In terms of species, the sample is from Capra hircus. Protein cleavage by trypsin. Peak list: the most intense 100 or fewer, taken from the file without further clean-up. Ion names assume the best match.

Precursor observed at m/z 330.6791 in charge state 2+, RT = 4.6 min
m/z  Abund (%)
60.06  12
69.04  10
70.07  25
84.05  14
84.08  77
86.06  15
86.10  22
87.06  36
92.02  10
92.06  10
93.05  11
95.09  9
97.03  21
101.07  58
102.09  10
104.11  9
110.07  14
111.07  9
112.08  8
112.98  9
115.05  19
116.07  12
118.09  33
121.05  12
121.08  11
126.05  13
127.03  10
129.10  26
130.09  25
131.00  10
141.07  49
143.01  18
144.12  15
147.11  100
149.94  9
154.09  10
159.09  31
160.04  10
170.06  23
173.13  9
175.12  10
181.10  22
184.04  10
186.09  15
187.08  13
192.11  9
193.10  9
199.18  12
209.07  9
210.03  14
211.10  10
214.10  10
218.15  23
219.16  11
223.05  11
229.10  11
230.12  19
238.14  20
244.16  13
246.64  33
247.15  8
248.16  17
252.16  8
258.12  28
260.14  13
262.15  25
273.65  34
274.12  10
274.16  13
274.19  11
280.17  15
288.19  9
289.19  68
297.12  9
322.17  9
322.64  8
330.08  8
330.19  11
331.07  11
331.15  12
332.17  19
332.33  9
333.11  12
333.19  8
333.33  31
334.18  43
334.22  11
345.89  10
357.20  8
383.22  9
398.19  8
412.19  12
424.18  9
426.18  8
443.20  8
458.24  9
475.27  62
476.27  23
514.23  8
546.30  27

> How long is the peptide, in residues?
7 residues.

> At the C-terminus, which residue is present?
That is lysine (K).

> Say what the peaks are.
84.08 K-NH3 immonium | 87.06 a2 | 115.05 b2 | 129.10 y1-H2O | 130.09 y1-NH3 | 147.11 y1 | 159.09 W immonium | 186.09 b3 | 218.15 y2 | 238.14 y4(2+) | 273.65 y5(2+) | 274.16 y5(2+) M+1 | 289.19 y3 | 443.20 b5 | 458.24 y4-NH3 | 475.27 y4 | 476.27 y4 M+1 | 514.23 b6 | 546.30 y5

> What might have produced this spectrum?
GGAWAAK (95%)

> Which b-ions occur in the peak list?
b2, b3, b5 and b6.

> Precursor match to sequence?
From the calculated m/z, 330.6768, an error of +6.9 ppm follows.

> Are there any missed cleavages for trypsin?
No missed cleavages.